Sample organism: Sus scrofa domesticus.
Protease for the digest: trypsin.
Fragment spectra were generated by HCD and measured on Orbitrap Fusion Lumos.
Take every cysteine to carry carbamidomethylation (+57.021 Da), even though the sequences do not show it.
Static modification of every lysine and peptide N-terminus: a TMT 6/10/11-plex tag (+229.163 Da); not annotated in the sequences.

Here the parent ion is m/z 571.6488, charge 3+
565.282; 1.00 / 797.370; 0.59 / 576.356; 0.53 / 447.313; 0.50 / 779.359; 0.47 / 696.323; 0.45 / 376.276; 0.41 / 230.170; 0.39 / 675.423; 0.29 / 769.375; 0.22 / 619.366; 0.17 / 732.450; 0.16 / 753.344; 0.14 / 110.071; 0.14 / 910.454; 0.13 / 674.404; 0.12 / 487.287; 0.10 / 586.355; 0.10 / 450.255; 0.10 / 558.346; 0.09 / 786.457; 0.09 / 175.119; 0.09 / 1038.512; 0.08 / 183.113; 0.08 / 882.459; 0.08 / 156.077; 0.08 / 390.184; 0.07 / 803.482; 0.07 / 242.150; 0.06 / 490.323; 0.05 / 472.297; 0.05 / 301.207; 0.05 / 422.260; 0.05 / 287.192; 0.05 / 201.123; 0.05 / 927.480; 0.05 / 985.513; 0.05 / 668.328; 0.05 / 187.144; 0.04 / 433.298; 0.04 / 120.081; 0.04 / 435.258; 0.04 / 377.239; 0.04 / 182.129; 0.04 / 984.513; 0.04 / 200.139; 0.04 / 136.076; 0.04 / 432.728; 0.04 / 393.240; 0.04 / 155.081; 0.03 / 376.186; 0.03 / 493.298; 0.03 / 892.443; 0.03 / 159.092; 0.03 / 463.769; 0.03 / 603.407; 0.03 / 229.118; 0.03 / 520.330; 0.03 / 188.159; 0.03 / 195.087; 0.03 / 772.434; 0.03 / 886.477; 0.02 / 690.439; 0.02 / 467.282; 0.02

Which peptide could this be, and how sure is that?
1. GYDMTLQVEAK, probability 99%

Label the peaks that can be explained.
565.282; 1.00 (b3) / 797.370; 0.59 (b5) / 576.356; 0.53 (y3) / 447.313; 0.50 (y2) / 779.359; 0.47 (b5-H2O) / 696.323; 0.45 (b4) / 376.276; 0.41 (y1) / 230.170; 0.39 (tag ion) / 675.423; 0.29 (y4) / 769.375; 0.22 (a5) / 619.366; 0.17 (unassigned) / 732.450; 0.16 (unassigned) / 753.344; 0.14 (unassigned) / 110.071; 0.14 (unassigned) / 910.454; 0.13 (b6) / 674.404; 0.12 (unassigned) / 487.287; 0.10 (unassigned) / 586.355; 0.10 (unassigned) / 450.255; 0.10 (b2) / 558.346; 0.09 (y3-H2O) / 786.457; 0.09 (y5-NH3) / 175.119; 0.09 (unassigned) / 1038.512; 0.08 (b7) / 183.113; 0.08 (unassigned) / 882.459; 0.08 (a6) / 156.077; 0.08 (unassigned) / 390.184; 0.07 (unassigned) / 803.482; 0.07 (y5) / 242.150; 0.06 (internal LQ) / 490.323; 0.05 (unassigned) / 472.297; 0.05 (unassigned) / 301.207; 0.05 (unassigned) / 422.260; 0.05 (a2) / 287.192; 0.05 (b1) / 201.123; 0.05 (internal VE-CO) / 927.480; 0.05 (unassigned) / 985.513; 0.05 (unassigned) / 668.328; 0.05 (a4) / 187.144; 0.04 (unassigned) / 433.298; 0.04 (unassigned) / 120.081; 0.04 (unassigned) / 435.258; 0.04 (unassigned) / 377.239; 0.04 (unassigned) / 182.129; 0.04 (unassigned) / 984.513; 0.04 (unassigned) / 200.139; 0.04 (unassigned) / 136.076; 0.04 (Y immonium) / 432.728; 0.04 (unassigned) / 393.240; 0.04 (y5-H2O++) / 155.081; 0.03 (unassigned) / 376.186; 0.03 (unassigned) / 493.298; 0.03 (unassigned) / 892.443; 0.03 (b6-H2O) / 159.092; 0.03 (unassigned) / 463.769; 0.03 (unassigned) / 603.407; 0.03 (unassigned) / 229.118; 0.03 (internal VE) / 520.330; 0.03 (unassigned) / 188.159; 0.03 (unassigned) / 195.087; 0.03 (unassigned) / 772.434; 0.03 (unassigned) / 886.477; 0.02 (unassigned) / 690.439; 0.02 (unassigned) / 467.282; 0.02 (unassigned)
Likely interfering peptide: ELFIHGLPGSGK (3+, m/z 571.68): y2 433.298, b2 472.297, y3 520.330, b3 619.366, y5 674.404, b4 732.450